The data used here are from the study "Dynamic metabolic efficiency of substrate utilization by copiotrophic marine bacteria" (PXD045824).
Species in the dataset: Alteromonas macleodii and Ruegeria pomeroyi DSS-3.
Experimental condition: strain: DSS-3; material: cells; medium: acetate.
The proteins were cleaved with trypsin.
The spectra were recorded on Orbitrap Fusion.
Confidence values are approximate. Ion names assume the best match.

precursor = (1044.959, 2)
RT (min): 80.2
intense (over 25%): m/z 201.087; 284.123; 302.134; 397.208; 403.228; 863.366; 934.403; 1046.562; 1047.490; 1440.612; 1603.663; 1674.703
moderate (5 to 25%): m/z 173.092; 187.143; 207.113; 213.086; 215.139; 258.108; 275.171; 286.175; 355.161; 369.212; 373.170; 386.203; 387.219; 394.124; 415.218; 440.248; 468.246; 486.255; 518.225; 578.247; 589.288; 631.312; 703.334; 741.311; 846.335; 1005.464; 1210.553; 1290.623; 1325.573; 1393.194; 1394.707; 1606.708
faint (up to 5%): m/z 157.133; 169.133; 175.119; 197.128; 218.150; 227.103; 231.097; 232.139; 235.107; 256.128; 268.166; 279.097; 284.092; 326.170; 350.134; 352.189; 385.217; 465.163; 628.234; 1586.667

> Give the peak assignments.
173.09 [a2]; 187.14 [int. TI-CO]; 197.13 [int. TI-H2O]; 201.09 [b2]; 207.11 [int. AY-CO]; 213.09 [int. ET-H2O]; 215.14 [int. TI]; 218.15 [y2]; 231.10 [int. ET]; 235.11 [int. AY]; 258.11 [int. EQ]; 268.17 [int. TIA-H2O]; 275.17 [y3]; 279.10 [int. YD]; 284.12 [b3-H2O]; 286.18 [int. TIA]; 302.13 [b3]; 350.13 [int. AYD]; 385.22 [y4-H2O]; 386.20 [y4-NH3]; 394.12 [int. YDD]; 397.21 [b4-H2O]; 403.23 [y4]; 415.22 [b4]; 465.16 [int. AYDD]; 468.25 [b5-H2O]; 486.26 [b5]; 589.29 [y6]; 631.31 [b6-H2O]; 703.33 [y7]; 846.34 [y8-NH3]; 863.37 [y8]; 934.40 [y9]; 1047.49 [y10]; 1210.55 [y11]; 1325.57 [y12]; 1440.61 [y13]; 1603.66 [y14]; 1674.70 [y15]

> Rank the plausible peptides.
* AETIAYDDYIAC[+57.0215]NGEQGAK, probability 99%

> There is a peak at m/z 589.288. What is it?
The ion at m/z 589.288 is y6, corresponding to the last 6 residues (GEQGAK), charge 1+.

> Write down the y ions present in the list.
y2, y3, y4, y6, y7, y8, y9, y10, y11, y12, y13, y14 and y15.

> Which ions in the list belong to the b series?
b2, b3, b4 and b5.

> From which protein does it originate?
Ribosome-binding ATPase YchF (ychF, Q5LV85, Ruegeria pomeroyi), residues 321 to 339.